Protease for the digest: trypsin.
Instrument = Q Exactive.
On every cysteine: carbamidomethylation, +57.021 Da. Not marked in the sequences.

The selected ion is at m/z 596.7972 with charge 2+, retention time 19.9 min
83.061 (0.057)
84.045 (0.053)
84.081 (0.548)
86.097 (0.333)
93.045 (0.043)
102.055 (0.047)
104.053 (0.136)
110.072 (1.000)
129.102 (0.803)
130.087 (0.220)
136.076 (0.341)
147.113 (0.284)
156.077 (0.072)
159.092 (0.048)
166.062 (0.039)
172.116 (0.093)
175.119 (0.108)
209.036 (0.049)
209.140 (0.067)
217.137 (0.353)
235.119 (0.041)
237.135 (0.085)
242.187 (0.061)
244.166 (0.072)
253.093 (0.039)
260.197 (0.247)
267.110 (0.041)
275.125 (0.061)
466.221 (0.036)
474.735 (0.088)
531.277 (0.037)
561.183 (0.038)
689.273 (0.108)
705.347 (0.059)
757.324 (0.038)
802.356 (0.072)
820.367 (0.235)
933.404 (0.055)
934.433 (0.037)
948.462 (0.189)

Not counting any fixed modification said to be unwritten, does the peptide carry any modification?
No.

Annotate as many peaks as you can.
147.113,y1
260.197,y2
705.347,y6
820.367,y7
948.462,y8
474.735,y8 2+
531.277,y9 2+
933.404,b8
129.102,y1-H2O
130.087,y1-NH3
242.187,y2-H2O
802.356,y7-H2O
466.221,y8-NH3 2+
217.137,a2
84.045,E-H2O immonium
84.081,K-NH3 immonium
86.097,L/I immonium
102.055,E immonium
104.053,M immonium

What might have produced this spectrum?
MLKDENSDIK
Match confidence: 99%
Could also be: none close

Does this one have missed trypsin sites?
1, namely after K3.

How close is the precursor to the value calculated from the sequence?
The calculated value is m/z 596.7975, and the resulting error is -0.6 ppm.